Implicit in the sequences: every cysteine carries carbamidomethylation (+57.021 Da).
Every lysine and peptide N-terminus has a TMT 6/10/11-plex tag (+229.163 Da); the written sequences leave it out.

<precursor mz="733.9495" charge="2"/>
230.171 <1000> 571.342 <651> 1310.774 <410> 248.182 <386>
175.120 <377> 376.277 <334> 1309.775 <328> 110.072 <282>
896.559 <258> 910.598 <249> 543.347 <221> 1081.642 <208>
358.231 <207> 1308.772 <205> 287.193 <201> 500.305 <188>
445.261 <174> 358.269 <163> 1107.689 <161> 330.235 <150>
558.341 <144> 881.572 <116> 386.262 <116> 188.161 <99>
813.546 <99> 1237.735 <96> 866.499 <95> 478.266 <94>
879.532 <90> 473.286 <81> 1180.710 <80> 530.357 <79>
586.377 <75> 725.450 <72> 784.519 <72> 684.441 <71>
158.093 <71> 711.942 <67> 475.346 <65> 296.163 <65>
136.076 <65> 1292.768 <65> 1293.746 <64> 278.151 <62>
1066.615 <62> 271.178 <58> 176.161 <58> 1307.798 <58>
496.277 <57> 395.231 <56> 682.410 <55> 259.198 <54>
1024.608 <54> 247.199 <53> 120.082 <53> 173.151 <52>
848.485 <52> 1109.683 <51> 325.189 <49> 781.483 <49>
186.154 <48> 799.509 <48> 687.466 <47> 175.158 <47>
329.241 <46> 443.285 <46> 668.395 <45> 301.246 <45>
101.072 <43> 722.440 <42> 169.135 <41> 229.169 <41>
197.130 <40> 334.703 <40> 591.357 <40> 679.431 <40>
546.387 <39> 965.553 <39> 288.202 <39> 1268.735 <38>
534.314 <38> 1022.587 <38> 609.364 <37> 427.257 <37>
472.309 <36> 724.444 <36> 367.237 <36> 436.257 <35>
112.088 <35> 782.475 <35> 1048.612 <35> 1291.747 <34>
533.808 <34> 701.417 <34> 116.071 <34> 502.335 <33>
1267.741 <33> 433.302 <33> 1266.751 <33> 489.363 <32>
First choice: GVGGAPPTVTLLR - 99%
Formula: C63[13C]4H116N17[15N]O18
Calculated mass: 1465.8820 Da
Mass error: +1.7 ppm
Bond coverage: 11 of 12
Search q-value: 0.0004
Protein match: Prolow-density lipoprotein receptor-related protein 1 (LRP1, Q07954)
Residues: 771-783
Measured neutral mass: 1465.884 Da
Order taken from the database: P7-T8
Fragment annotation: 175.120: y1; 288.202: y2; 502.335: y4; 799.509: y7; 896.559: y8; 1024.608: y10; 1081.642: y11; 1180.710: y12; 287.193: b1; 386.262: b2; 443.285: b3; 500.305: b4; 571.342: b5; 668.395: b6; 866.499: b8; 1066.615: b10; 1292.768: b12; 158.093: y1-NH3; 271.178: y2-NH3; 684.441: y6-H2O; 782.475: y7-NH3; 879.532: y8-NH3; 848.485: b8-H2O; 1048.612: b10-H2O; 259.198: a1; 358.269: a2; 472.309: a4; 543.347: a5; 278.151: int. PPT-H2O; 296.163: int. PPT; 395.231: int. PPTV; 496.277: int. PPTVT; 609.364: int. PPTVTL; 112.088: imm R-NH3; 230.171: intact tag

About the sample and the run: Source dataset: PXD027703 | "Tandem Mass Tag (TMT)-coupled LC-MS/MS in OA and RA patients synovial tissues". The sample was obtained from Homo sapiens. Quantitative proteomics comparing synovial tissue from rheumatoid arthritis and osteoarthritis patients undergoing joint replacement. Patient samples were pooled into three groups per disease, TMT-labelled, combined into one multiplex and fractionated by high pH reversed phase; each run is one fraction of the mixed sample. Recorded for this sample: run type: fraction series; material: synovial tissue; mixed groups: rheumatoid arthritis pools and osteoarthritis pools; extract: high pH reversed-phase peptide fraction. The sample was digested using trypsin. The fragmentation method was HCD, and the measurements were made on Q Exactive.